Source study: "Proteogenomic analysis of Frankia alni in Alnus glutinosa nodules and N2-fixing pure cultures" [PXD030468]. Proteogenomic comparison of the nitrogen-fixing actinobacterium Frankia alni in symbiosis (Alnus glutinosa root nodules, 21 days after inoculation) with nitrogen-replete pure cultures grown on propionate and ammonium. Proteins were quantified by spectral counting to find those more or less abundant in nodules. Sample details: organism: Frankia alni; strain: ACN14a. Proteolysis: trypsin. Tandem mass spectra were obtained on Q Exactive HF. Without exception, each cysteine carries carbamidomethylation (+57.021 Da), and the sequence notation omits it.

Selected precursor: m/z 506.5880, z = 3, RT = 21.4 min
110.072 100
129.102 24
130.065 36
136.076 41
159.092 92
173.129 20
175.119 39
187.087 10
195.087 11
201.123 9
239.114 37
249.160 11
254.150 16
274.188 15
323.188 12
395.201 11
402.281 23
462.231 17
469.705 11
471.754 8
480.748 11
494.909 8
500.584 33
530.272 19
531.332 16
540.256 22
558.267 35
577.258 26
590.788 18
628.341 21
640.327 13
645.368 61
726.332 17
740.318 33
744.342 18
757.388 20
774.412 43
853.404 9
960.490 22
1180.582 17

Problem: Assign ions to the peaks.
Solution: 110.072 (imm H), 136.076 (imm Y), 159.092 (imm W), 173.129 (int SL-CO), 175.119 (y1), 201.123 (int SL), 274.188 (y2), 323.188 (y5(2+)), 395.201 (b4), 402.281 (y3), 480.748 (y7(2+)), 500.584 (precursor-H2O(3+)), 530.272 (a5), 531.332 (y4), 540.256 (b5-H2O), 558.267 (b5), 590.788 (y9(2+)), 628.341 (y5-NH3), 645.368 (y5), 726.332 (b6-H2O), 744.342 (b6), 757.388 (y6-NH3), 774.412 (y6), 960.490 (y7), 1180.582 (y9)

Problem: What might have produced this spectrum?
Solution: HSLGYWENEKVR, almost certain

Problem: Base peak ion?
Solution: m/z 110.072, ion imm H, the immonium ion of histidine.